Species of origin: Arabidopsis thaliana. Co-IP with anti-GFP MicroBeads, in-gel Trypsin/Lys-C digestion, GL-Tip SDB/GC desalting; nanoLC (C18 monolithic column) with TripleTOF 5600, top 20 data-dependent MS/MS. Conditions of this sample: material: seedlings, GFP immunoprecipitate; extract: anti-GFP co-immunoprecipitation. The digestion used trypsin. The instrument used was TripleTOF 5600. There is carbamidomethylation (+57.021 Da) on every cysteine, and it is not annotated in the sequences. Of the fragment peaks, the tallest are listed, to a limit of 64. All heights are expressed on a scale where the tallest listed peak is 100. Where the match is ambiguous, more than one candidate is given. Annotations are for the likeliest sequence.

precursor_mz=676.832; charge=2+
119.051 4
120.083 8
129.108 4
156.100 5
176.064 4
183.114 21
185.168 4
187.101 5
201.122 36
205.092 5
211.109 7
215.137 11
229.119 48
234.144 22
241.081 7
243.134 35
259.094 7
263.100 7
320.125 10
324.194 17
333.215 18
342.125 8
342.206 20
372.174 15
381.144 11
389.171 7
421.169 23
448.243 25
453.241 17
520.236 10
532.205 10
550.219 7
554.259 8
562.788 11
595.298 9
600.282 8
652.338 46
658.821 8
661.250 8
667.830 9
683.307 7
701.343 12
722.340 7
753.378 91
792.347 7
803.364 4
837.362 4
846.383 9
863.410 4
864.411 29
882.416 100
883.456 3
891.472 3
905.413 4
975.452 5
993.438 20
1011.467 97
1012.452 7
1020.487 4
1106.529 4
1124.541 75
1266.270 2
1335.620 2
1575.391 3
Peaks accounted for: y2 +SK 234.144, y3 +V 333.215, y4 +D 448.243, y5 +F 595.298, y6 +G 652.338, y7 +T 753.378, y8 +E 882.416, y9 +E 1011.467, y10 +L 1124.541, y10 2+ 562.788, b2 +EV 229.119, b3 +L 342.206, b5 +EE 600.282, b6 +T 701.343, b8 +GF 905.413, y8-H2O 864.411, y9-H2O 993.438, y10-H2O 1106.529, y10-NH3 2+ 554.259, b2-H2O 211.109, b3-H2O 324.194, b4-H2O 453.241, a2 201.122, precursor-H2O 2+ 667.830, internal-EE-H2O 241.081, internal-LE 243.134, internal-EE 259.094, internal-GFD 320.125, immonium F 120.083
Peptide: EVLEETGFDVSK (0.99)
PTMs: none
Share of listed intensity explained: 77%
Bonds covered: 9 of 11
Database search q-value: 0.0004
Observed mass: 1351.649 Da